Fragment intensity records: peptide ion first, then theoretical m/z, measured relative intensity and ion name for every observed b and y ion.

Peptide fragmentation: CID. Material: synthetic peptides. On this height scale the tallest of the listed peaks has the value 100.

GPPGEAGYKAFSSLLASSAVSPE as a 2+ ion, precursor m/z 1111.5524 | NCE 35
332.1452	8	y3
431.2137	2	y4
438.1983	6	b5
502.2508	2	y5
509.2354	10	b6
566.2569	5	b7
581.7800	2	b12(2+)
589.2828	4	y6
625.2960	2	b13(2+)
676.3148	7	y7
681.8381	2	b14(2+)
729.3203	20	b8
738.3801	5	b15(2+)
747.3519	9	y8
773.8986	8	b16(2+)
817.4147	12	b17(2+)
857.4152	25	b9
860.4360	13	y9
892.9569	6	y18(2+)
896.4492	17	b19(2+)
928.4523	31	b10
945.9835	23	b20(2+)
957.4782	7	y19(2+)
973.5201	7	y10
985.9889	2	y20(2+)
989.4995	100	b21(2+)
1034.5153	21	y21(2+)
1038.0259	31	b22(2+)
1060.5521	6	y11
1075.5208	31	b11
1083.0416	5	y22(2+)
1147.5841	5	y12
1162.5527	26	b12
1249.5848	19	b13
1294.6525	8	y13
1362.6688	37	b14
1365.6897	8	y14
1475.7529	43	b15
1493.7845	10	y15
1546.7900	38	b16
1633.8220	14	b17
1656.8479	3	y16
1713.8694	7	y17
1720.8541	9	b18
1784.9065	4	y18
1791.8912	9	b19
1890.9596	31	b20
1977.9916	16	b21

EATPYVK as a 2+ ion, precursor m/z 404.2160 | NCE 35
147.1128	48	y1
201.0870	33	b2
246.1812	81	y2
253.6523	5	y4(2+)
304.1761	24	y5(2+)
339.6947	14	y6(2+)
506.2973	43	y4
562.2507	100	b5
607.3450	19	y5
661.3192	24	b6
678.3821	86	y6

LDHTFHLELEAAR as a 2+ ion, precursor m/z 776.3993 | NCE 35
317.1932	5	y3
366.1772	4	b3
446.2358	3	y4
467.2249	4	b4
469.7563	2	y8(2+)
559.3198	12	y5
593.8144	5	y10(2+)
614.2933	9	b5
618.3064	1	b10(2+)
653.8250	51	b11(2+)
662.3439	100	y11(2+)
688.3624	17	y6
689.3435	3	b12(2+)
719.8573	7	y12(2+)
751.3522	10	b6
801.4465	22	y7
864.4363	8	b7
938.5054	44	y8
993.4789	7	b8
1085.5739	34	y9
1106.5629	3	b9
1186.6215	15	y10
1235.6055	7	b10
1306.6426	2	b11
1377.6797	3	b12

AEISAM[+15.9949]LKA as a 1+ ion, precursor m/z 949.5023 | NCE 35
314.1711	8	b3
331.2340	12	y3
401.2031	33	b4
472.2402	36	b5
478.2694	19	y4
549.3065	7	y5
619.2756	91	b6
636.3385	27	y6
732.3597	89	b7
749.4226	100	y7
860.4546	68	b8
878.4652	29	y8

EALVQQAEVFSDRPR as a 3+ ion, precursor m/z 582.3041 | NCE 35
314.1711	1	b3
389.2037	2	y6(2+)
438.7379	7	y7(2+)
503.2592	3	y8(2+)
538.7778	10	y9(2+)
602.8071	24	y10(2+)
666.8364	100	y11(2+)
716.3706	31	y12(2+)
772.9126	14	y13(2+)

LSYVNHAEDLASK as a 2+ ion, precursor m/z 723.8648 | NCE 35
234.1448	13	y2
305.1819	13	y3
364.1867	9	b3
418.2660	60	y4
435.7194	15	y8(2+)
463.2551	6	b4
492.7409	12	y9(2+)
515.2354	4	b9(2+)
533.2930	28	y5
542.2751	24	y10(2+)
571.7775	1	b10(2+)
577.2980	6	b5
607.2960	2	b11(2+)
623.8068	99	y11(2+)
650.8120	2	b12(2+)
662.3356	23	y6
667.3228	56	y12(2+)
714.3569	51	b6
733.3727	43	y7
785.3940	14	b7
870.4316	61	y8
914.4366	18	b8
984.4745	100	y9
1029.4636	71	b9
1083.5430	26	y10
1142.5476	19	b10
1213.5848	33	b11
1246.6062	7	y11
1300.6168	12	b12
1333.6383	1	y12

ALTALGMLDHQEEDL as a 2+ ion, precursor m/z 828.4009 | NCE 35
247.1288	2	y2
357.2133	2	b4
376.1714	2	y3
470.2973	5	b5
527.3188	3	b6
640.8188	16	b12(2+)
658.3593	4	b7
705.3401	24	b13(2+)
736.3403	4	y13(2+)
762.8536	100	b14(2+)
770.3315	4	y6
771.4433	7	b8
885.3585	7	y7
886.4703	5	b9
998.4425	7	y8
1023.5292	3	b10
1129.4830	4	y9
1151.5878	4	b11
1186.5045	14	y10
1280.6304	13	b12
1299.5885	3	y11
1409.6730	8	b13
1524.6998	2	b14

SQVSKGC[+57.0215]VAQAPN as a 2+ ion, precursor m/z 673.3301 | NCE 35
230.1135	37	y2
301.1506	23	y3
315.1663	4	b3
429.2092	8	y4
500.2463	16	y5
530.2933	4	b5
558.7770	7	b11(2+)
565.7848	2	y11(2+)
599.3148	6	y6
607.3033	16	b12(2+)
629.8141	7	y12(2+)
747.3454	3	b7
759.3454	4	y7
816.3669	5	y8
846.4138	34	b8
917.4509	14	b9
1031.4939	11	y10
1045.5095	45	b10
1116.5466	100	b11
1130.5623	4	y11

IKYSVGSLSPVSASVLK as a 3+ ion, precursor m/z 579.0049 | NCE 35
242.1863	6	b2
259.1708	5	y5(2+)
260.1969	2	y2
302.6869	2	y6(2+)
359.2653	2	y3
400.7475	100	y8(2+)
424.7475	5	b8(2+)
444.2635	35	y9(2+)
446.2973	8	y4
468.2635	31	b9(2+)
492.2816	3	b4
500.8055	3	y10(2+)
516.7899	3	b10(2+)
517.3344	7	y5
544.3215	3	y11(2+)
566.3240	4	b11(2+)
572.8323	23	y12(2+)
591.3501	3	b5
604.3665	21	y6
609.8401	1	b12(2+)
622.3665	2	y13(2+)
645.3586	1	b13(2+)
648.3715	2	b6
665.8824	1	y14(2+)
688.8746	7	b14(2+)
703.4349	8	y7
735.4036	6	b7
738.4089	18	b15(2+)
747.4141	9	y15(2+)
794.9509	5	b16(2+)
800.4876	71	y8
811.4616	2	y16(2+)
848.4876	14	b8
887.5197	16	y9
935.5197	31	b9

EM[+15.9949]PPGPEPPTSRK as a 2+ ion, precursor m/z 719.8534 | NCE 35
533.2880	1	y10(2+)
581.8144	100	y11(2+)
588.3464	1	y5
646.8006	1	b12(2+)
655.3321	9	y12(2+)
685.3992	17	y6
754.3076	3	b7
911.4945	2	y8
1065.5687	3	y10
1162.6215	6	y11

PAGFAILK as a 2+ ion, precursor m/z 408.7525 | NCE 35
147.1128	7	y1
169.0972	24	b2
226.1186	3	b3
260.1969	9	y2
296.1969	2	y5(2+)
324.7076	2	y6(2+)
373.2809	7	y3
444.3181	14	y4
557.3082	17	b6
591.3865	5	y5
648.4079	100	y6
670.3923	11	b7
719.4450	52	y7

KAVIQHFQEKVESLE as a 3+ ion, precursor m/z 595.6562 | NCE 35
261.1445	4	y2
339.2083	6	b6(2+)
348.1765	1	y3
412.2918	7	b4
477.2191	9	y4
540.3504	24	b5
541.2931	26	b9(2+)
554.7797	6	y9(2+)
576.2875	6	y5
605.3406	3	b10(2+)
623.3091	6	y10(2+)
654.8748	6	b11(2+)
677.4093	15	b6
687.3384	6	y11(2+)
704.3825	4	y6
719.3961	24	b12(2+)
743.8804	13	y12(2+)
762.9121	18	b13(2+)
793.4147	40	y13(2+)
819.4541	75	b14(2+)
824.4777	3	b7
828.9332	100	y14(2+)
833.4251	9	y7
952.5363	1	b8
961.4836	12	y8
1081.5789	3	b9
1108.5521	4	y9

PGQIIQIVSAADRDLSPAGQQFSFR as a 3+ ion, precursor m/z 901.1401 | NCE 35
283.1401	8	b3
396.2242	10	b4
409.2194	2	y3
509.3082	10	b5
519.2618	12	y9(2+)
556.2878	3	y4
562.7778	5	y10(2+)
619.3198	2	y11(2+)
637.3668	8	b6
675.3804	2	b13(2+)
676.8333	1	y12(2+)
684.3464	3	y5
732.8939	6	b14(2+)
750.4509	11	b7
754.8839	18	y13(2+)
789.4359	8	b15(2+)
812.4050	12	y6
832.9520	19	b16(2+)
847.9159	13	y15(2+)
849.5193	12	b8
869.4265	11	y7
881.4783	1	b17(2+)
883.4344	31	y16(2+)
916.9969	2	b18(2+)
926.9504	37	y17(2+)
936.5513	3	b9
940.4636	4	y8
945.5076	2	b19(2+)
976.4847	60	y18(2+)
1007.5884	2	b10
1009.5369	3	b20(2+)
1033.0267	41	y19(2+)
1037.5164	31	y9
1073.5662	3	b21(2+)
1078.6255	3	b11
1097.0560	91	y20(2+)
1124.5483	14	y10
1147.1003	2	b22(2+)
1153.5980	100	y21(2+)
1190.6165	2	b23(2+)
1193.6525	4	b12
1210.1400	44	y22(2+)
1237.6324	6	y11
1264.1506	2	b24(2+)
1274.1693	7	y23(2+)
1302.6801	15	y24(2+)
1577.8646	2	b15
1664.8966	4	b16